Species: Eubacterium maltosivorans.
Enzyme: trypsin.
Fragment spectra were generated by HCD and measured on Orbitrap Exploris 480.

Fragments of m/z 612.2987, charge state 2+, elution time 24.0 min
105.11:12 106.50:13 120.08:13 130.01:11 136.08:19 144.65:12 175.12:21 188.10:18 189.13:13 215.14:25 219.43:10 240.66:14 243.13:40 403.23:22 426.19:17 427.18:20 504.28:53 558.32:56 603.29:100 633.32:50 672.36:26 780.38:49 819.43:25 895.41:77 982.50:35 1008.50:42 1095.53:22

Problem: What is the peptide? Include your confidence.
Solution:
- QSLDFETIDR, probability 99%

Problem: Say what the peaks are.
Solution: 603.29 is prec-H2O++; 895.41 is y_7+; 504.28 is y_4+; 633.32 is y_5+; 780.38 is y_6+; 1008.50 is y_8+; 215.14 is internal-TI; 1095.53 is y_9+; 403.23 is y_3+; 175.12 is y_1+; 427.18 is b_4-NH3+; 188.10 is a_2+; 426.19 is b_4-H2O+; 120.08 is immonium F
Probably co-isolated: LEYFNPAGSVK, 2+, precursor 612.82. Ions: 243.13 is b_2+; 558.32 is y_6+; 672.36 is y_7+; 819.43 is y_8+; 982.50 is y_9+